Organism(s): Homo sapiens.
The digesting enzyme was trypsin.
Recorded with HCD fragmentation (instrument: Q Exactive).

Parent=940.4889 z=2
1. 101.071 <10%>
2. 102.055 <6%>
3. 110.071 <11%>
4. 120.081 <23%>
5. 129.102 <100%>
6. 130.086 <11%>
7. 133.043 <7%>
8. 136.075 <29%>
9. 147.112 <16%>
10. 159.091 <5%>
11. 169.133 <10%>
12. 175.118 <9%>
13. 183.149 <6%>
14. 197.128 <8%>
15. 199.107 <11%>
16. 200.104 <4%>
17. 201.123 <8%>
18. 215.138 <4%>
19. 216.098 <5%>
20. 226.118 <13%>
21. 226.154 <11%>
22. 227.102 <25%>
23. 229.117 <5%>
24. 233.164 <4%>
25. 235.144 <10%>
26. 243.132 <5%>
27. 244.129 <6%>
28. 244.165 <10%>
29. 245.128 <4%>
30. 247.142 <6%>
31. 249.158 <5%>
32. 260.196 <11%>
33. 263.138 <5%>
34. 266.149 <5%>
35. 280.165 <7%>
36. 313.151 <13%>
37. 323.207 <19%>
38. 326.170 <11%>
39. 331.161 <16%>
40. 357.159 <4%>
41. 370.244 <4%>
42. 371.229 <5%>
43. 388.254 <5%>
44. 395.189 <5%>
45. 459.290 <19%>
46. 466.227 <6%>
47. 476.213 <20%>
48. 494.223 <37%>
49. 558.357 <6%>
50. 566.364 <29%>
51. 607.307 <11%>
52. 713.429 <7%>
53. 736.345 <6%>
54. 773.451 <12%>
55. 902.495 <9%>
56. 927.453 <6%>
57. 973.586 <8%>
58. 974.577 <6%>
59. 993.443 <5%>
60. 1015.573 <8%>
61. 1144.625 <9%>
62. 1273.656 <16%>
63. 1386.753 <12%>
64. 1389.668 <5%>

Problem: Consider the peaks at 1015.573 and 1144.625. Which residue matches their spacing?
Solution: It works out to 129.052, which fits glutamate (E) (residue mass 129.043).

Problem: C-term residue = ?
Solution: That is lysine (K).

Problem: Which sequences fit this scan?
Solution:
  SDKYIEELESQVAQLK: 0.99

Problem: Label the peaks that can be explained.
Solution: 147.11 [y(1)+], 260.20 [y(2)+], 388.25 [y(3)+], 459.29 [y(4)+], 558.36 [y(5)+], 773.45 [y(7)+], 902.50 [y(8)+], 1015.57 [y(9)+], 1144.63 [y(10)+], 1273.66 [y(11)+], 1386.75 [y(12)+], 331.16 [b(3)+], 494.22 [b(4)+], 607.31 [b(5)+], 736.35 [b(6)+], 129.10 [y(1)-H2O+], 130.09 [y(1)-NH3+], 370.24 [y(3)-H2O+], 371.23 [y(3)-NH3+], 313.15 [b(3)-H2O+], 476.21 [b(4)-H2O+], 466.23 [a(4)+], 101.07 [imm Q], 102.06 [imm E], 136.08 [imm Y]

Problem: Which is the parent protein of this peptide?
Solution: ORC ubiquitin ligase 1 (OBI1, Q5W0B1), residues 243 to 258.

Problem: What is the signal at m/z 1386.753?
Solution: m/z 1386.753 = y(12)+; the last 12 residues (IEELESQVAQLK), charge 1+.

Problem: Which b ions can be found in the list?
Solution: b3, b4, b5 and b6.